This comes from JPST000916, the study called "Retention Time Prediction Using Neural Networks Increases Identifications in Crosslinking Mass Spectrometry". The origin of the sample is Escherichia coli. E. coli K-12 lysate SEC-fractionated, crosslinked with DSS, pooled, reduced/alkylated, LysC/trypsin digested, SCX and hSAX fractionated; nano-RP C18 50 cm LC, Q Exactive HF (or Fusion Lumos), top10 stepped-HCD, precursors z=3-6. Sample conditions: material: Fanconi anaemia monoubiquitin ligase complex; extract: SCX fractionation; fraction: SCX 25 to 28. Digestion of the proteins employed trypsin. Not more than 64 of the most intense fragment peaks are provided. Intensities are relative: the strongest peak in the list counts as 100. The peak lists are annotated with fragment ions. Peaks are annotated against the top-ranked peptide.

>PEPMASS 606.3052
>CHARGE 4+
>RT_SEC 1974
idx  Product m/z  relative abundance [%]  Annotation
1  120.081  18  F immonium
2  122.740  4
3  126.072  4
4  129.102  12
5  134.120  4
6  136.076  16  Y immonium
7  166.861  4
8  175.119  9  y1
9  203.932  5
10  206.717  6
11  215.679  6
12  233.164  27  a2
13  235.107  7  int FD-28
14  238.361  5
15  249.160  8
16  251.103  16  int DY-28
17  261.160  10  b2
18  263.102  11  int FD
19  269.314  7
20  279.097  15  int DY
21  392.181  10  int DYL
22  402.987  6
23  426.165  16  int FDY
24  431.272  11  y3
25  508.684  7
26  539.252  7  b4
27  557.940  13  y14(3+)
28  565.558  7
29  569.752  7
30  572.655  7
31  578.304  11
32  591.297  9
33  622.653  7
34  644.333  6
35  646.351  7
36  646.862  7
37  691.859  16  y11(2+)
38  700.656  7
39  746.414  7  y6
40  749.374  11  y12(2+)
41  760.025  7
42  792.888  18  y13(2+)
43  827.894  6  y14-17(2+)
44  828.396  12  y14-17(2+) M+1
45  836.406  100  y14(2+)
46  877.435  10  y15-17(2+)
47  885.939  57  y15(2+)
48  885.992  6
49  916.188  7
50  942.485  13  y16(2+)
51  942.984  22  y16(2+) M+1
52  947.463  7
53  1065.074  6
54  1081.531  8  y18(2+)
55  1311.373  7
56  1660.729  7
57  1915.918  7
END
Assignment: IFDYLVSSDVEHRDVTDKQR
Chance of being right: 99%
Lower-ranked matches: nothing close
Formula: C105H164N30O36
Calculated monoisotopic mass: 2421.1925 Da
Mass error: -0.3 ppm
Matched intensity: 69%
Backbone bonds with an ion: 10 of 19
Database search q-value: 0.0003
Source protein: Beta-1,6-galactofuranosyltransferase WbbI (wbbI, P37749)
Species: Escherichia coli
Order not shown by the fragments: I1-F2, D3-Y4, V10-D14, V15-D17, K18-Q19